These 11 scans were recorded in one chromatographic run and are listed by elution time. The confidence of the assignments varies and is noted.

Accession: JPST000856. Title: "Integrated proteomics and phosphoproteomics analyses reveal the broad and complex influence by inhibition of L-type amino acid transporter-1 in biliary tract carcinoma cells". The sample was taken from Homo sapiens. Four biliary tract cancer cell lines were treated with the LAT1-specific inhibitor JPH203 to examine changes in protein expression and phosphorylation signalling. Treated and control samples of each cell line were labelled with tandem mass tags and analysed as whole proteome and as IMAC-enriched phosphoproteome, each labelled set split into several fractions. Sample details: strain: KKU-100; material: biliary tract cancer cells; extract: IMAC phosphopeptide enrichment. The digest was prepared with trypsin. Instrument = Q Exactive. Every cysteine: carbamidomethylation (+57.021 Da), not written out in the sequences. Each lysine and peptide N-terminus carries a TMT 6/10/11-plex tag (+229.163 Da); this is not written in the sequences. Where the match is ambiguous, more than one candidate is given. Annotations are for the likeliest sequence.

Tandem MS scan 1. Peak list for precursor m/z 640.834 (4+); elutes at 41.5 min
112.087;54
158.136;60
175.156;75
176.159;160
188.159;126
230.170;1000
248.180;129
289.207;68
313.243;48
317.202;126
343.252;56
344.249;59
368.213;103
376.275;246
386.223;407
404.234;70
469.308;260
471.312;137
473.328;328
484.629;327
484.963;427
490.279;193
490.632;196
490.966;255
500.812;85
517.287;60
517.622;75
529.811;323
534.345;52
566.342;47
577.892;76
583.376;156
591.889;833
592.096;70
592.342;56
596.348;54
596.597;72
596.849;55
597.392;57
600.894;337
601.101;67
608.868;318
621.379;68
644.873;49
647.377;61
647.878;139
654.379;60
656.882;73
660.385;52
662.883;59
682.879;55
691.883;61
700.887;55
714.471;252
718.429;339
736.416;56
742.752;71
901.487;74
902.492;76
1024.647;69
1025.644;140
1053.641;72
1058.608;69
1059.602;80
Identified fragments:
112.087: immonium R-NH3
230.170: intact tag
289.207: a1+
317.202: b1+
376.275: y1+
386.223: b2-H2O+
404.234: b2+
500.812: b6++
529.811: y8++
534.345: y3+
621.379: y4+
718.429: y5+
1058.608: y8+
1059.602: y8+ isotope
Top candidate: SSPAAKPGS[Phospho]T[Phospho]PSRPSSAK [50%] or SS[Phospho]PAAKPGST[Phospho]PSRPSSAK [25%] or SS[Phospho]PAAKPGS[Phospho]TPSRPSSAK [5%]
Localization is not certain.

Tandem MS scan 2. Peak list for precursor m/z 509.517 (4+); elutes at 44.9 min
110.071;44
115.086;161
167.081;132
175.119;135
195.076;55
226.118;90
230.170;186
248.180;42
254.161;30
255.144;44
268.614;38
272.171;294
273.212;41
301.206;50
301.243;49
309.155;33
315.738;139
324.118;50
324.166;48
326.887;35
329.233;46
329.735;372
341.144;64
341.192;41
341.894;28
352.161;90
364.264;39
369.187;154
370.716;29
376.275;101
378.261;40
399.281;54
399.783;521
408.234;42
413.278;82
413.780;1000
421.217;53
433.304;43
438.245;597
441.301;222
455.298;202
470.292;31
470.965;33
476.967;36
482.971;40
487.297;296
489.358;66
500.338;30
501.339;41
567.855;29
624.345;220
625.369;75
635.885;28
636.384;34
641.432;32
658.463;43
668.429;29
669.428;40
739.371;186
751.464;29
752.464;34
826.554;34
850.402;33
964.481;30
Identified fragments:
175.119: y1+
226.118: PQ internal
230.170: intact tag
254.161: y2-H2O+
255.144: y2-NH3+
268.614: y4++
272.171: y2+
273.212: a1+
301.206: b1+
329.735: b2++
341.144: PQD internal
341.192: y3-H3PO4+
378.261: b3++
413.780: b4++
438.245: y4-H3PO4+
487.297: b5++
624.345: y6-H3PO4+
641.432: b2-NH3+
658.463: b2+
739.371: y7-H3PO4+
826.554: b4+
964.481: y9-H3PO4+
Top candidate: AKPAM[Oxidation]PQDSVPS[Phospho]PR [99%]

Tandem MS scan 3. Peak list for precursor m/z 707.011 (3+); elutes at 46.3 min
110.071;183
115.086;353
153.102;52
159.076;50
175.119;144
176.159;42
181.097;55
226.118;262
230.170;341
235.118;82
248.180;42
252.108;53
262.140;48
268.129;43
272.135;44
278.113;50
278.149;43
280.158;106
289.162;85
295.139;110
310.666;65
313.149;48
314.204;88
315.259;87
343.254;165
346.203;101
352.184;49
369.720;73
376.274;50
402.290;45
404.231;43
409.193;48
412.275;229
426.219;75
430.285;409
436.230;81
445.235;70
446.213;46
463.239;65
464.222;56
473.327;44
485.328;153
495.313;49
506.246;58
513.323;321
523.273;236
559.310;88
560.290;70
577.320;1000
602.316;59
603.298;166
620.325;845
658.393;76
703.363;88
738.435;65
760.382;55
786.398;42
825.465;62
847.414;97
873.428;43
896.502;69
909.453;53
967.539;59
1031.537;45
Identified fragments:
110.071: immonium H
159.076: SA internal
175.119: y1+
226.118: PQ internal
230.170: intact tag
235.118: PH internal
252.108: HN internal
262.140: y4++
272.135: y2-NH3+
289.162: y2+
295.139: PQS-H2O internal
310.666: y5++
313.149: PQS internal
315.259: a1+
343.254: b1+
352.184: y6-H3PO4++
402.290: a2+
409.193: y3-NH3+
412.275: b2-H2O+
426.219: y3+
430.285: b2+
446.213: PPHN internal
506.246: y4-NH3+
513.323: b3-CH4SO+
523.273: y4+
559.310: b3-H2O+
577.320: b3+
603.298: y5-NH3+
620.325: y5+
703.363: y6-H3PO4+
738.435: b5-CH4SO+
825.465: b6-CH4SO+
896.502: b7-CH4SO+
967.539: b8-CH4SO+
1031.537: b8+
Top candidate: LSM[Oxidation]PQSAAVSTT[Phospho]PPHNR [90%] or LSM[Oxidation]PQS[Phospho]AAVSTTPPHNR [5%]
Localization is not certain.

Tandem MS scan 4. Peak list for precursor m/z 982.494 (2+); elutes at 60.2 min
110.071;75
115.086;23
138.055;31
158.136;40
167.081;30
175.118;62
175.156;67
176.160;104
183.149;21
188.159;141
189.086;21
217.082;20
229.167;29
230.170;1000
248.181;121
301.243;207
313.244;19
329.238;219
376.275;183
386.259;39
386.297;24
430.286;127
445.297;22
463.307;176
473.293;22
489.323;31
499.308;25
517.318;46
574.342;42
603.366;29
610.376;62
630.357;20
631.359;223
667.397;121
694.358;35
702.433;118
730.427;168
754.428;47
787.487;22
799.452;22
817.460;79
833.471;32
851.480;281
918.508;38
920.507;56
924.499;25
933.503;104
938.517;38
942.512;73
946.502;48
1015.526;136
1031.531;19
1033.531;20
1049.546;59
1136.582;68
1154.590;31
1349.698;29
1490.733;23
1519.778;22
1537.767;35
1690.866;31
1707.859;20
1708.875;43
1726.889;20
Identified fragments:
189.086: TS internal
217.082: SE internal
230.170: intact tag
301.243: a1+
329.238: b1+
376.275: y1+
430.286: b2+
445.297: y2-H2O+
463.307: y2+
489.323: a3+
499.308: b3-H2O+
517.318: b3+
574.342: b4+
603.366: a5+
610.376: y3+
631.359: b5+
667.397: y4+
702.433: a6+
730.427: b6+
754.428: y5+
799.452: b7-H2O+
817.460: b7+
833.471: y6-H2O+
851.480: y6+
918.508: a8+
920.507: y7-H3PO4+
933.503: parent-H3PO4++
946.502: b8+
1015.526: b9-H3PO4+
1049.546: y8-H3PO4+
1136.582: y9-H3PO4+
1349.698: y12-H3PO4+
1490.733: b14-H3PO4+
1537.767: y14-H3PO4+
Top candidate: VTSGGVSES[Phospho]PSGFSK [99%]

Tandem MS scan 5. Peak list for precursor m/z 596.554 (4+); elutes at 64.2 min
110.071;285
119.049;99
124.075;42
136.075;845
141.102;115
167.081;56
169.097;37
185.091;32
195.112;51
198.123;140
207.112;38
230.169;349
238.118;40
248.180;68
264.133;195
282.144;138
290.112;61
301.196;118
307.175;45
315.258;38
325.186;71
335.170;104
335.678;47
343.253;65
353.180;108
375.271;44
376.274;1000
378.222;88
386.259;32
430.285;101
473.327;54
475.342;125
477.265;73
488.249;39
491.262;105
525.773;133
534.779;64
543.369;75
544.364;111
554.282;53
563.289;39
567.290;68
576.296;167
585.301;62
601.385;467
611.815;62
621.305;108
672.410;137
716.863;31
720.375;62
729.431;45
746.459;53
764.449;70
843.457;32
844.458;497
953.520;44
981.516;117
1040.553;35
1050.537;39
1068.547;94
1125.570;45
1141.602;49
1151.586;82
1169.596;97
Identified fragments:
110.071: immonium H
136.075: immonium Y
167.081: PS-H2O internal
185.091: PS internal
195.112: PP internal
230.169: intact tag
264.133: PPS-H2O internal
282.144: PPS internal
301.196: y4-H3PO4++
315.258: a1+
343.253: b1+
353.180: PPSA internal
376.274: y1+
430.285: b2+
475.342: y2+
491.262: b7++
525.773: b8-H2O++
534.779: b8++
543.369: b3+
544.364: y3-H3PO4+
576.296: b9-H2O++
585.301: b9++
601.385: y4-H3PO4+
672.410: b4+
716.863: b12-H2O++
729.431: b5+
764.449: y5-H3PO4+
844.458: b6+
953.520: a7+
981.516: b7+
1040.553: a8+
1050.537: b8-H2O+
1068.547: b8+
1141.602: a9+
1151.586: b9-H2O+
1169.596: b9+
Top candidate: LSLEGDHSTPPSAYGS[Phospho]VK [99%]

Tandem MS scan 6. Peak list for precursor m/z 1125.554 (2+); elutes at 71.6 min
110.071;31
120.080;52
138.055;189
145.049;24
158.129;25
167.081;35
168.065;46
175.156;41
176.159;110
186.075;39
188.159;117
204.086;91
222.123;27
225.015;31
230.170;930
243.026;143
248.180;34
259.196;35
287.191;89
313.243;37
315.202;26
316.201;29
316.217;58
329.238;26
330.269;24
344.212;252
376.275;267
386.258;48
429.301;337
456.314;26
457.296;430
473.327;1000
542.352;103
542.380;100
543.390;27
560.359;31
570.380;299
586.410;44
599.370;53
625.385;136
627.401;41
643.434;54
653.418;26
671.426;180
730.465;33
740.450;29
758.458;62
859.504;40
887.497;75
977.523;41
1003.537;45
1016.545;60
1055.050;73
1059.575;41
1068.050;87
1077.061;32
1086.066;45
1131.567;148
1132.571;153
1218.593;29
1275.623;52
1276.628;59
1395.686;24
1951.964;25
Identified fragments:
120.080: immonium F
230.170: intact tag
259.196: a1+
287.191: b1+
316.217: a2+
344.212: b2+
376.275: y1+
429.301: a3+
457.296: b3+
473.327: y2+
542.352: y3-H2O+
542.380: a4+
560.359: y3+
570.380: b4+
643.434: a5+
653.418: b5-H2O+
671.426: b5+
730.465: a6+
740.450: b6-H2O+
758.458: b6+
859.504: a7+
887.497: b7+
1016.545: b8+
1131.567: b9+
1132.571: b9+ isotope
1218.593: b10+
1275.623: b11+
1276.628: b11+ isotope
Top candidate: GGLLTSEEDSGFS[Phospho]TSPK [45%] or GGLLTSEEDSGFSTS[Phospho]PK [25%] or GGLLTSEEDSGFST[Phospho]SPK [25%]
Localization is not certain.

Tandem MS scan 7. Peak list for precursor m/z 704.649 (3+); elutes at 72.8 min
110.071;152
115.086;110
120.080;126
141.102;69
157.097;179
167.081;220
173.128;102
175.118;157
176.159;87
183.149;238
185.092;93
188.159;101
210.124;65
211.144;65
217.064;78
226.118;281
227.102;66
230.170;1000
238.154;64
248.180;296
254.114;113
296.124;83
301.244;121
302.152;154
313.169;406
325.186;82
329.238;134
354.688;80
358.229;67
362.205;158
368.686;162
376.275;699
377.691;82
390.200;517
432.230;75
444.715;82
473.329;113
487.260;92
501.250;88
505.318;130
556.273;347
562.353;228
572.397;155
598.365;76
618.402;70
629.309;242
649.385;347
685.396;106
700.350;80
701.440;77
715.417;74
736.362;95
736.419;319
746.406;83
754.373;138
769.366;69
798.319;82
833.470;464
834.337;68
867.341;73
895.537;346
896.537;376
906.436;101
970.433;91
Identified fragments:
230.170: intact tag
362.205: a1+
376.275: y1+
390.200: b1+
556.273: b3-H3PO4+
562.353: y2+
649.385: y3+
736.419: y4+
754.373: b5-H3PO4+
833.470: y5+
834.337: b5-H2O+
Top candidate: CPS[Phospho]PTM[Oxidation]S[Phospho]LPSSWK [95%]

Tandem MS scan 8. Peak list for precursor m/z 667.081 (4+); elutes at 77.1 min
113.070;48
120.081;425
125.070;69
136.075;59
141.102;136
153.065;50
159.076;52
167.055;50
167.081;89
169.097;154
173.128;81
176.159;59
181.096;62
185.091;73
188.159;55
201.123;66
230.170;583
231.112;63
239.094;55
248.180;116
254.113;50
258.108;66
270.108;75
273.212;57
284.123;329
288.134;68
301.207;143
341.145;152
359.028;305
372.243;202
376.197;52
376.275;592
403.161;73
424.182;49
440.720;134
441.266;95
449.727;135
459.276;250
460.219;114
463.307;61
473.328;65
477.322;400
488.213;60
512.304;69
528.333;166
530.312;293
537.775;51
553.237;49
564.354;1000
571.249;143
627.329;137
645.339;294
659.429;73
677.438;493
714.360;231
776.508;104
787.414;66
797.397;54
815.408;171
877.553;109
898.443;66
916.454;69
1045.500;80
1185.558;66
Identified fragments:
120.081: immonium F
141.102: PA-CO internal
159.076: AS internal
169.097: PA internal
173.128: TV-CO internal
201.123: TV internal
230.170: intact tag
273.212: a1+
284.123: PAD internal
301.207: b1+
341.145: PADG internal
372.243: b2+
376.275: y1+
441.266: b3-H2O+
459.276: b3+
477.322: y2+
488.213: PADGF internal
512.304: b4-H2O+
530.312: b4+
564.354: y3+
627.329: b5-H2O+
645.339: b5+
659.429: y4-H2O+
677.438: y4+
714.360: b6-H3PO4+
776.508: y5+
815.408: b7-H3PO4+
877.553: y6+
916.454: b8-H3PO4+
1045.500: b9-H3PO4+
Top candidate: AASADS[Phospho]TTEGTPADGFTVLSTK [60%] or AASADSTTEGT[Phospho]PADGFTVLSTK [20%] or AASADST[Phospho]TEGTPADGFTVLSTK [10%] or AASADSTT[Phospho]EGTPADGFTVLSTK [5%]
Localization is not certain.

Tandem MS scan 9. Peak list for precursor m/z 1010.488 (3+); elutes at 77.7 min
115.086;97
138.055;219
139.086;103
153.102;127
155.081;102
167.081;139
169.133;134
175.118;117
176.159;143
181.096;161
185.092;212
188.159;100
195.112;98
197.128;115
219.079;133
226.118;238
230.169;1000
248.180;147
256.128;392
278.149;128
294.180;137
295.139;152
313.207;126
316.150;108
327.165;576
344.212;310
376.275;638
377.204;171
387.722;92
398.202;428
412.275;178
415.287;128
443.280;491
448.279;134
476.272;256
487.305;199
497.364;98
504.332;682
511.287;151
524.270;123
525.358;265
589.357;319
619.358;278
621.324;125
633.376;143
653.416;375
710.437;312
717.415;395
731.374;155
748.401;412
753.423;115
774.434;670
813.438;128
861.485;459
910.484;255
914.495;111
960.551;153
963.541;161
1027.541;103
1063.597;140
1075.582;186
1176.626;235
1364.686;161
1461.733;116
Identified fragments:
230.169: intact tag
316.150: VTD internal
376.275: y1+
377.204: b1+
412.275: b2-CH4SO+
448.279: a2+
476.272: b2+
487.305: y2-NH3+
504.332: y2+
525.358: b3-CH4SO+
589.357: b3+
619.358: y3+
653.416: b4-CH4SO+
710.437: b5-CH4SO+
717.415: b4+
731.374: y4-NH3+
748.401: y4+
774.434: b5+
861.485: y5+
960.551: y6+
1027.541: b8-H3PO4+
1075.582: y7+
1176.626: y8+
Top candidate: M[Oxidation]VIQGPSS[Phospho]PQGEAM[Oxidation]VTDVLEDQK [70%] or M[Oxidation]VIQGPS[Phospho]SPQGEAM[Oxidation]VTDVLEDQK [25%]
Localization is not certain.

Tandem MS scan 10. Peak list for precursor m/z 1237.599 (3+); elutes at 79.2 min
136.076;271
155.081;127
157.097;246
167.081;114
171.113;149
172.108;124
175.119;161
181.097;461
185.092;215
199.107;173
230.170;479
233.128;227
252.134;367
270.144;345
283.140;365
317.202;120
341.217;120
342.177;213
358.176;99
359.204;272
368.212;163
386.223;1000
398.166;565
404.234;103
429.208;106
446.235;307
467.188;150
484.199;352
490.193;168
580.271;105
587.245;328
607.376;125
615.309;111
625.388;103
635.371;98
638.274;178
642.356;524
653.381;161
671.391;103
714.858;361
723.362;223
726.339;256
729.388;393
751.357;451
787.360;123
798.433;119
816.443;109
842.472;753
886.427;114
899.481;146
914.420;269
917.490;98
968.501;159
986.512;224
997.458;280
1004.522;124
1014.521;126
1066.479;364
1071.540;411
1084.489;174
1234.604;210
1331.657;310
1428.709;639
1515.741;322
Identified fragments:
136.076: immonium Y
155.081: PG internal
157.097: SP-CO internal
167.081: SP-H2O internal
171.113: GL internal
175.119: y1+
181.097: PT-H2O internal
185.092: SP internal
199.107: PT internal
230.170: intact tag
252.134: PTA-H2O internal
270.144: PTA internal
283.140: PGQ internal
317.202: b1+
342.177: y3-NH3+
358.176: PPY internal
359.204: y3+
386.223: b2-H3PO4+
398.166: PGQD internal
429.208: y4-NH3+
446.235: y4+
484.199: b2+
490.193: PYGGD internal
587.245: PPYGGD internal
638.274: b4+
642.356: y6+
653.381: b5-H3PO4+
714.858: y14++
723.362: a5+
729.388: y7+
751.357: b5+
816.443: b6-H3PO4+
842.472: y8+
886.427: a6+
914.420: b6+
917.490: b7-H3PO4+
997.458: b7-H2O+
1004.522: b8-H3PO4+
1014.521: y10+
1071.540: y11+
1084.489: b8-H2O+
1234.604: y12+
1331.657: y13+
1428.709: y14+
1515.741: y15+
Top candidate: SS[Phospho]PGLYTSPGQDSLQPTAVSPPYGGDISPVSPSR [98%]

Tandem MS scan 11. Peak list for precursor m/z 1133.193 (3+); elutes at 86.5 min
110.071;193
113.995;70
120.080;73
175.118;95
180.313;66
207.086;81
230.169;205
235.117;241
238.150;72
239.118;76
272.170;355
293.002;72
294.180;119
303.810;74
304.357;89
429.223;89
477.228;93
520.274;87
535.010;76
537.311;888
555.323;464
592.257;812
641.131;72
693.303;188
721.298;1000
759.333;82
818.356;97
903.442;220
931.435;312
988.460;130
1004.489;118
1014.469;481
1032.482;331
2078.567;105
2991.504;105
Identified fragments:
110.071: immonium H
175.118: y1+
230.169: intact tag
235.117: PH internal
272.170: y2+
429.223: PPPH internal
477.228: b2+
537.311: y5-H3PO4+
592.257: b3+
693.303: a4+
721.298: b4+
818.356: b5+
903.442: a6+
931.435: b6+
1004.489: a7+
1014.469: b7-H2O+
1032.482: b7+
Top candidate: SCDEPLTPPPHS[Phospho]PTSMLQLIHDPVS[Phospho]PR [40%] or SCDEPLTPPPHS[Phospho]PTS[Phospho]MLQLIHDPVSPR [15%] or SCDEPLTPPPHS[Phospho]PT[Phospho]SMLQLIHDPVSPR [10%] or SCDEPLTPPPHSPTS[Phospho]MLQLIHDPVS[Phospho]PR [10%]
Localization is not certain.